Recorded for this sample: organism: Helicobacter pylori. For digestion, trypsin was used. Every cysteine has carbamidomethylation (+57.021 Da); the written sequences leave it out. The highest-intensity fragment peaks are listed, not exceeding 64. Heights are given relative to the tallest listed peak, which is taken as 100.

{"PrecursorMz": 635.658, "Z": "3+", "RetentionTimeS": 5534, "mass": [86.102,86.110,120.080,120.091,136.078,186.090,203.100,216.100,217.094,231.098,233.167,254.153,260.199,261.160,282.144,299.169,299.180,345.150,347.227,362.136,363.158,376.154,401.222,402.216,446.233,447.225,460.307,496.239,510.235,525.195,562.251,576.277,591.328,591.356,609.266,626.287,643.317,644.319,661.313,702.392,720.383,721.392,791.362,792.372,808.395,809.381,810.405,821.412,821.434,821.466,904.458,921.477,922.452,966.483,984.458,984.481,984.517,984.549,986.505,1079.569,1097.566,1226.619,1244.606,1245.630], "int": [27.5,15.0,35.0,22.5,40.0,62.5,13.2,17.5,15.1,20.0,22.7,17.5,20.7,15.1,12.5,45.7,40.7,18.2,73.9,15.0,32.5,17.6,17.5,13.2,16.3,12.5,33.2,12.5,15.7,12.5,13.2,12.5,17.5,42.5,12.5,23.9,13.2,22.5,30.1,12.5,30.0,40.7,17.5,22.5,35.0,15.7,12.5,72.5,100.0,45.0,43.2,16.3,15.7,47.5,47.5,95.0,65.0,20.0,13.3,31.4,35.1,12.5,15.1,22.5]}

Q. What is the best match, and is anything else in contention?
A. ANLFSQFLYTEMLSLK, 99%

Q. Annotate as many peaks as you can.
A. imm F at 120.08, imm Y at 136.08, b(2) at 186.09, int(TE-CO) at 203.10, int(TE) at 231.10, y(2) at 260.20, int(LF) at 261.16, b(3)-NH3 at 282.14, b(3) at 299.17, y(3) at 347.23, int(TEM) at 362.14, y(7)-H2O^2 at 402.22, b(4) at 446.23, y(4) at 460.31, int(FSQF) at 510.24, int(YTEM) at 525.20, y(5) at 591.36, b(6)-H2O at 643.32, y(6)-H2O at 702.39, y(6) at 720.38, b(7)-NH3 at 791.36, b(7) at 808.40, y(7) at 821.43, b(8)-NH3 at 904.46, b(8) at 921.48, y(8)-H2O at 966.48, y(8) at 984.52, y(9)-H2O at 1079.57, y(9) at 1097.57, y(10)-H2O at 1226.62

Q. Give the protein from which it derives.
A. Urease accessory protein UreF (ureF, A0A4Y4XJA0, Helicobacter pylori), residues 75 to 90.

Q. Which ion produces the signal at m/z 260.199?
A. At m/z 260.199 the ion is y(2), which denotes the last 2 residues (LK), charge 1+.

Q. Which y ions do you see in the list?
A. y2, y3, y4, y5, y6, y7, y8 and y9.